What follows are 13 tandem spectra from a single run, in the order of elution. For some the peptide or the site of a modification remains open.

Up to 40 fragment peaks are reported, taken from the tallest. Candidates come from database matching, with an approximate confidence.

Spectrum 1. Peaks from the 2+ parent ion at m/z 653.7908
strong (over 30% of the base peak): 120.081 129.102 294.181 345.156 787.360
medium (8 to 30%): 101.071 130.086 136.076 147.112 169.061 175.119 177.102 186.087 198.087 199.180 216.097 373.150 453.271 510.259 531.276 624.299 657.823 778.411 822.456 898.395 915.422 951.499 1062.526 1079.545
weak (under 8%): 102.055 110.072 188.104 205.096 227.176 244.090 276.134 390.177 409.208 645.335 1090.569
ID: EGGFQYNTDFK with an M+1 precursor
Match confidence: 99%
Alternatives: n/a
Backbone bonds with an ion: 8 of 10
Annotated peaks: imm. Q at 101.071, a(1) at 102.055, imm. F at 120.081, y(1)-H2O at 129.102, y(1)-NH3 at 130.086, imm. Y at 136.076, y(1) at 147.112, b(2)-H2O at 169.061, int. GF-CO at 177.102, int. GF at 205.096, a(3) at 216.097, b(3) at 244.090, int. FQ at 276.134, y(2) at 294.181, b(4)-H2O at 373.150, int. GGFQ at 390.177, y(3) at 409.208, y(4) at 510.259, y(5) at 624.299, y(6) at 787.360, y(7)-NH3 at 898.395, y(7) at 915.422

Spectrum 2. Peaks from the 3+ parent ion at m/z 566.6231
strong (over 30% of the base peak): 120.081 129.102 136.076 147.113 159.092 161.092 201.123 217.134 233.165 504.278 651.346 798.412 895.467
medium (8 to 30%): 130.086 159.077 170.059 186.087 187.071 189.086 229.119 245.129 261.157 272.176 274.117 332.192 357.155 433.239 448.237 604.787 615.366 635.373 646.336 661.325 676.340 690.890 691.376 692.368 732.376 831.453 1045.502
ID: FIQGGGGGQPFFATAGGK with an M+1 precursor
Match confidence: 90%
Alternatives: n/a
Backbone bonds with an ion: 8 of 17; Protein: Alanine--tRNA ligase (alaS, A0ABU7IUH4)
Annotated peaks: imm. F at 120.081, y(1)-H2O at 129.102, y(1)-NH3 at 130.086, y(1) at 147.113, int. AGG at 186.087, a(2) at 233.165, b(2) at 261.157, y(4) at 332.192, y(5) at 433.239, y(9)²⁺ at 448.237, y(6) at 504.278, y(7) at 651.346, y(8) at 798.412, y(9) at 895.467

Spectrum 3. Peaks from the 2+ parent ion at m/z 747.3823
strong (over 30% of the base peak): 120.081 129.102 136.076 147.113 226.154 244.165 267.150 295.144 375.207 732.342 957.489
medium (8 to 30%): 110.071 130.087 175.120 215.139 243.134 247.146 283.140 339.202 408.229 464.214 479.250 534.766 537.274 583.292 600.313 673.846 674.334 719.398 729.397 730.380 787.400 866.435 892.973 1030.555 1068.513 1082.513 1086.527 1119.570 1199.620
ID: FFIEPKPMEPMK
Match confidence: 99%
Alternatives: n/a
Backbone bonds with an ion: 7 of 11
Annotated peaks: imm. F at 120.081, y(1)-H2O at 129.102, y(1)-NH3 at 130.087, y(1) at 147.113, int. IE-CO at 215.139, int. PK at 226.154, int. IE at 243.134, a(2) at 267.150, b(2) at 295.144, y(3) at 375.207, b(3) at 408.229, y(8)²⁺ at 479.250, y(9)-H2O²⁺ at 534.766, b(4) at 537.274, int. PKPME at 583.292, y(10)²⁺ at 600.313, y(11)²⁺ at 673.846, b(11)²⁺ at 674.334, y(6) at 732.342, y(8) at 957.489, y(9)-H2O at 1068.513, y(9) at 1086.527, b(9) at 1119.570, y(10) at 1199.620

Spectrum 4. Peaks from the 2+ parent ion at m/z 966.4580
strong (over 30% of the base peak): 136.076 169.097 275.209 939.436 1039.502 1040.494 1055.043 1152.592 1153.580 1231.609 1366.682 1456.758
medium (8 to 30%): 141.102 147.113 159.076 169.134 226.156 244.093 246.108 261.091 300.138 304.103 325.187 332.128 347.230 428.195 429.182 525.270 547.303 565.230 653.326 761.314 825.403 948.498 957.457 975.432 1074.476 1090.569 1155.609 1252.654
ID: TGYNENVLTNYN(deam)AESIK with an M+1 precursor
Match confidence: 85%
Alternatives: n/a
Backbone bonds with an ion: 10 of 16
Annotated peaks: imm. Y at 136.076, y(1) at 147.113, b(2) at 159.076, int. NE at 244.093, y(3) at 347.230, y(5) at 547.303, b(5) at 565.230, b(7)-NH3 at 761.314, y(7) at 825.403, y(8) at 939.436, prec-NH3²⁺ at 957.457, b(9)-NH3 at 975.432, y(9) at 1040.494, y(10) at 1153.580, y(11) at 1252.654, y(12) at 1366.682

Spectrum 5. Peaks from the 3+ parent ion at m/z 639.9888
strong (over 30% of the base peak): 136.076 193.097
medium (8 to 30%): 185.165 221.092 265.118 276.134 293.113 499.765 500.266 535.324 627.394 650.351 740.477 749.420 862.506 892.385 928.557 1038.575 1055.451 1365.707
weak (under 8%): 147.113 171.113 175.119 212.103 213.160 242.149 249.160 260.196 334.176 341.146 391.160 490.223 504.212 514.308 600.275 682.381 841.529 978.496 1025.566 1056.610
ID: YEMKPNEYLVDFQIK with an M+1 precursor
Match confidence: 99%
Alternatives: n/a
Backbone bonds with an ion: 9 of 14
Annotated peaks: imm. Y at 136.076, y(1) at 147.113, int. LV-CO at 185.165, int. PN at 212.103, int. LV at 213.160, int. QI at 242.149, y(2) at 260.196, a(2) at 265.118, int. FQ at 276.134, b(2) at 293.113, int. PNE at 341.146, int. DFQ at 391.160, int. PNEY at 504.212, y(4) at 535.324, y(5) at 650.351, y(6) at 749.420, y(7) at 862.506, b(7) at 892.385, y(8) at 1025.566, b(8) at 1055.451, y(11) at 1365.707

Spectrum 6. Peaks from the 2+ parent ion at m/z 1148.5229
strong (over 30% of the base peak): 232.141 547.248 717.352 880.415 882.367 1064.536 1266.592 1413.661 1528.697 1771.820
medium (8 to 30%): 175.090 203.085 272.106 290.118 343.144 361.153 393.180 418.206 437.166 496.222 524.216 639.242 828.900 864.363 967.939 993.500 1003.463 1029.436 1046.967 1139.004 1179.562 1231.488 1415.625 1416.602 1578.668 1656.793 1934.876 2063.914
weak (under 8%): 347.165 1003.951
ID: AMSAYDKDFSDAIYGIEADGR with an M+1 precursor
Match confidence: 99%
Alternatives: n/a
Backbone bonds with an ion: 17 of 20
Annotated peaks: a(2) at 175.090, b(2) at 203.085, y(2) at 232.141, b(3)-H2O at 272.106, b(3) at 290.118, b(4)-H2O at 343.144, y(3) at 347.165, b(4) at 361.153, y(4) at 418.206, int. SAYD at 437.166, a(5) at 496.222, b(5) at 524.216, y(5) at 547.248, b(6) at 639.242, y(7) at 717.352, y(15)²⁺ at 828.900, b(8)-H2O at 864.363, y(8) at 880.415, b(8) at 882.367, y(17)²⁺ at 967.939, y(9) at 993.500, y(18)²⁺ at 1003.463, b(9) at 1029.436, y(19)²⁺ at 1046.967, y(10) at 1064.536, prec-H2O²⁺ at 1139.004, y(11) at 1179.562, b(11) at 1231.488, y(12) at 1266.592, y(13) at 1413.661, b(13) at 1415.625, y(14) at 1528.697, b(14) at 1578.668, y(15) at 1656.793, y(16) at 1771.820, y(17) at 1934.876, b(19) at 2063.914

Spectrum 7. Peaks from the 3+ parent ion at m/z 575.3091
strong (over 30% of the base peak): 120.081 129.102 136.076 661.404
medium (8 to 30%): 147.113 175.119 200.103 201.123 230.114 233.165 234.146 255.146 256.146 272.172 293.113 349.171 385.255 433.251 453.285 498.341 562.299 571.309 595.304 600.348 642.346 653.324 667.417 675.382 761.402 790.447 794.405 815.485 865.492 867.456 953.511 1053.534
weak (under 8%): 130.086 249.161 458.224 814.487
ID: TQVELAQYEYLLPR with an M+1 precursor
Match confidence: 99%
Alternatives: n/a
Backbone bonds with an ion: 11 of 13
Annotated peaks: imm. Y at 136.076, y(1) at 175.119, int. AQ at 200.103, b(2) at 230.114, y(2)-NH3 at 255.146, y(2) at 272.172, int. YE at 293.113, y(3) at 385.255, b(4) at 458.224, y(4) at 498.341, b(5) at 571.309, b(6) at 642.346, y(5) at 661.404, y(6) at 790.447, y(7) at 953.511

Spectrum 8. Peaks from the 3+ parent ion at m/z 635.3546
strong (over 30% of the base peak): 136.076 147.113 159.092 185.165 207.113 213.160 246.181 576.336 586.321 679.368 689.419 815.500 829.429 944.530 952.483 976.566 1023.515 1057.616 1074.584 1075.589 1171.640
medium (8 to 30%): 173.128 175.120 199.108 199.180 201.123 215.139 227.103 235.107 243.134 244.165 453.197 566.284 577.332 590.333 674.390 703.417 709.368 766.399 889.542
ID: VKN(deam)NLQMVSSLLSLQTK
Match confidence: 35%
Alternatives: VKNN(deam)LQMVSSLLSLQTK, 25%; VKNNLQ(deam)MVSSLLSLQTK, 25%
These differ only in where the modification sits.
Annotated peaks (best match): y(1) at 147.113, y(5) at 576.336, y(6) at 689.419, b(7) at 829.429, y(8) at 889.542, y(9) at 976.566, y(10)-H2O at 1057.616

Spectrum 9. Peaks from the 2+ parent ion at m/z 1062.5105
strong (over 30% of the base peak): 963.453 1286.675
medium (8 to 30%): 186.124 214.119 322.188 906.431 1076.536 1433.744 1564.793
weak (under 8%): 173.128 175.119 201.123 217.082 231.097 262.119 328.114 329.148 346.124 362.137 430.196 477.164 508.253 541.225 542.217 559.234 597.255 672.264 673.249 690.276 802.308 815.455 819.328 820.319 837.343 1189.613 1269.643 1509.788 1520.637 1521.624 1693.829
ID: NVDTEMFPIIGPTAEADFR with an M+1 precursor
Match confidence: 99%
Alternatives: n/a
Backbone bonds with an ion: 13 of 18
Annotated peaks: y(1) at 175.119, a(2) at 186.124, b(2) at 214.119, int. DT at 217.082, int. TE at 231.097, y(2) at 322.188, int. DTE-H2O at 328.114, b(3) at 329.148, int. DTE at 346.124, int. TEM at 362.137, b(4) at 430.196, int. DTEM at 477.164, y(4) at 508.253, b(5)-H2O at 541.225, b(5)-NH3 at 542.217, b(5) at 559.234, b(6)-H2O at 672.264, b(6)-NH3 at 673.249, b(6) at 690.276, b(7)-H2O at 819.328, b(7)-NH3 at 820.319, b(7) at 837.343, y(8) at 906.431, y(9) at 963.453, y(10) at 1076.536, y(11) at 1189.613, y(12)-NH3 at 1269.643, y(12) at 1286.675, y(13) at 1433.744, y(14) at 1564.793, y(15) at 1693.829

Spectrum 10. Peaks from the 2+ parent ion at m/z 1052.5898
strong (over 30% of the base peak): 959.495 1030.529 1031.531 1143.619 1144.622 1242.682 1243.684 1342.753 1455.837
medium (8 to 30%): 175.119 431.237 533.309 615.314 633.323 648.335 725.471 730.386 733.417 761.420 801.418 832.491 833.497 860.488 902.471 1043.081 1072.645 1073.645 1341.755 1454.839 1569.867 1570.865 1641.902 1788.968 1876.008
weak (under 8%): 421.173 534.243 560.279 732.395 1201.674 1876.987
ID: KVSFADLVVLAGTAAVENAAR with an M+2 precursor
Match confidence: 99%
Alternatives: n/a
Backbone bonds with an ion: 13 of 20
Annotated peaks: y(1) at 175.119, int. SFAD at 421.173, y(4) at 431.237, b(5) at 533.309, y(5) at 560.279, b(6) at 648.335, y(7) at 730.386, b(7) at 761.420, y(8) at 801.418, a(8) at 832.491, a(8) 13C at 833.497, b(8) at 860.488, y(9) at 902.471, y(10) at 959.495, y(11) at 1030.529, y(11) 13C at 1031.531, prec-NH3²⁺ at 1043.081, b(10) at 1072.645, b(10) 13C at 1073.645, y(12) at 1143.619, y(12) 13C at 1144.622, y(13) at 1242.682, y(13) 13C at 1243.684, y(14) at 1341.755, y(14) 13C at 1342.753, y(15) at 1454.839, y(15) 13C at 1455.837, y(16) at 1569.867, y(16) 13C at 1570.865

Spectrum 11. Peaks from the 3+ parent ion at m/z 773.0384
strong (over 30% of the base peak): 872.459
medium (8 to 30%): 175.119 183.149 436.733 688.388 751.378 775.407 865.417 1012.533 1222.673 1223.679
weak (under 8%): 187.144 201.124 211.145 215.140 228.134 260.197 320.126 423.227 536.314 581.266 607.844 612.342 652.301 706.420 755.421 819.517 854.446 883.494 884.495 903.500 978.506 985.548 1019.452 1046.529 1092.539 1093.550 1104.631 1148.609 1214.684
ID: ADFGDISIMSMYLPSGTNIQR with an M+1 precursor
Match confidence: 90%
Alternatives: n/a
Backbone bonds with an ion: 5 of 20
Annotated peaks: y(1) at 175.119, int. LP-CO at 183.149, int. IS at 201.124, int. LP at 211.145, int. NI at 228.134, int. DFG at 320.126, y(8)²⁺ at 436.733, y(7) at 775.407, y(8)-H2O at 854.446, y(8) at 872.459, y(9) at 985.548, b(10)-H2O at 1019.452, y(10) at 1148.609

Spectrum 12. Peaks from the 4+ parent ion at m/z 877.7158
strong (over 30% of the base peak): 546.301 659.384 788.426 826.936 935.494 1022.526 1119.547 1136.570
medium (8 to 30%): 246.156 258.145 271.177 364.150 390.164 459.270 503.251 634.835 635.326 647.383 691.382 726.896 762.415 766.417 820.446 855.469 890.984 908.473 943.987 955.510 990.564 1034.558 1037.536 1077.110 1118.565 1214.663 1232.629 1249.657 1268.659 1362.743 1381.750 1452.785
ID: TGVPYELLANRPDVIAAEYALLNSFELSNVAR with an M+2 precursor
Match confidence: 90%
Alternatives: n/a
Backbone bonds with an ion: 15 of 31
Annotated peaks: y(2) at 246.156, b(3) at 258.145, int. AEY at 364.150, int. PYE at 390.164, y(4) at 459.270, y(9)-NH3²⁺ at 503.251, y(5) at 546.301, y(6) at 659.384, y(7) at 788.426, b(16)²⁺ at 855.469, b(17)²⁺ at 890.984, y(8) at 935.494, b(18)²⁺ at 955.510, y(9) at 1022.526, y(10)-H2O at 1118.565, y(10)-NH3 at 1119.547, y(10) at 1136.570, b(11) at 1214.663, y(11)-NH3 at 1232.629, y(11) at 1249.657, y(12) at 1362.743

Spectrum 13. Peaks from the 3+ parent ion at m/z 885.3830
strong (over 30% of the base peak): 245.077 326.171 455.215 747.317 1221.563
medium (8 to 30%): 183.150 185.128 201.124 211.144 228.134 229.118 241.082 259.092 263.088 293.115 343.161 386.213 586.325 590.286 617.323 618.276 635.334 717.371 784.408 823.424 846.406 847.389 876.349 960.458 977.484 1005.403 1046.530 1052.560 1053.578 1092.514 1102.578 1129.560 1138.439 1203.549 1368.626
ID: TGSLYLDNLDEFFPLDEYEEED with an M+1 precursor
Match confidence: 90%
Alternatives: n/a
Backbone bonds with an ion: 7 of 21
Annotated peaks: y(2)-H2O at 245.077, y(2) at 263.088, int. PLD at 326.171, int. LDN at 343.161, int. PLDE at 455.215, b(6)-H2O at 617.323, int. PLDEY at 618.276, b(6) at 635.334, int. PLDEYE at 747.317, b(8)-H2O at 846.406, b(8)-NH3 at 847.389, b(9)-NH3 at 960.458, b(9) at 977.484, b(10) at 1092.514, y(9) at 1138.439, b(11)-H2O at 1203.549, b(11) at 1221.563, b(12) at 1368.626

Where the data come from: Sampled organism(s): Maribacter sp. MAR_2009_72. Sample details: strain: MAR_2009_72 (DSM 29384); material: cells; medium: HaHa_100V with 0.3 g/L casamino acids; treatment: galactose; dose: 2 g/L; time: harvest at OD600 0.25. Protein digestion was performed with trypsin. Instrument and fragmentation method: Q Exactive HF, HCD.